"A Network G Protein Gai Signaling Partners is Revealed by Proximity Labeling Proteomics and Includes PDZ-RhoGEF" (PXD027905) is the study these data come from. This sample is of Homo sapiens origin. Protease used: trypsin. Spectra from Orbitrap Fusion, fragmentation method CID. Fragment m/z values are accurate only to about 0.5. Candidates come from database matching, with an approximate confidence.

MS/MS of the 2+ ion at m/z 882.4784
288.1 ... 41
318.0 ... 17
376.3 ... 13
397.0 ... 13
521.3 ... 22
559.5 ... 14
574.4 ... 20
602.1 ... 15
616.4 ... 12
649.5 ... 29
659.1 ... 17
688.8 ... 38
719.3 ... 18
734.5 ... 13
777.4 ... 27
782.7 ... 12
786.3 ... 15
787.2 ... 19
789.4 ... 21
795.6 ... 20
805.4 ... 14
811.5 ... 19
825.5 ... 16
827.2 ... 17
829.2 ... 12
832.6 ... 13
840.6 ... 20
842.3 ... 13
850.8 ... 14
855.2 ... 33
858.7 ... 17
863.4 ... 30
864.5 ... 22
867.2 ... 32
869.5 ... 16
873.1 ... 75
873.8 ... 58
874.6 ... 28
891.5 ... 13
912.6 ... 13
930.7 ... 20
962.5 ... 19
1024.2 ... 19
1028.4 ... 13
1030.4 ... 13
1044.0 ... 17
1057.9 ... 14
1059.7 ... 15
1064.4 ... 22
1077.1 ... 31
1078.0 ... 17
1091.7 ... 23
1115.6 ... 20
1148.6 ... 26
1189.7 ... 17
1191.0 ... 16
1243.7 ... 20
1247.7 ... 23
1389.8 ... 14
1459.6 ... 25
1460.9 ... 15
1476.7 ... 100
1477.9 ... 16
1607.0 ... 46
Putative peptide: (tmt)-YQQLESVAVNDIR
Match probability: 0.99
Other possibilities: n/a
Modifications: a TMT 6/10/11-plex tag on the N-terminus
Molecular formula: C74[13C]4H127N20[15N]O25
Calculated mass: 1762.9417 Da
Precursor error: +0.3 ppm
Explained intensity: 34%
Bond coverage: 7 of 12
Observed mass: 1762.942 Da
Residues the ladder does not order: Y1-Q2, L4-E5, V7-A8, N10-D11, I12-R13
Peak assignments: 288.1 y2; 616.4 y5; 786.3 y7; 1115.6 y10; 1243.7 y11; 521.3 b2; 649.5 b3; 891.5 b5; 1148.6 b8; 1247.7 b9; 1476.7 b11; 1459.6 b11-NH3; 734.5 a4; 863.4 a5; 873.1 parent-H2O 2+; 1477.9 b11 13C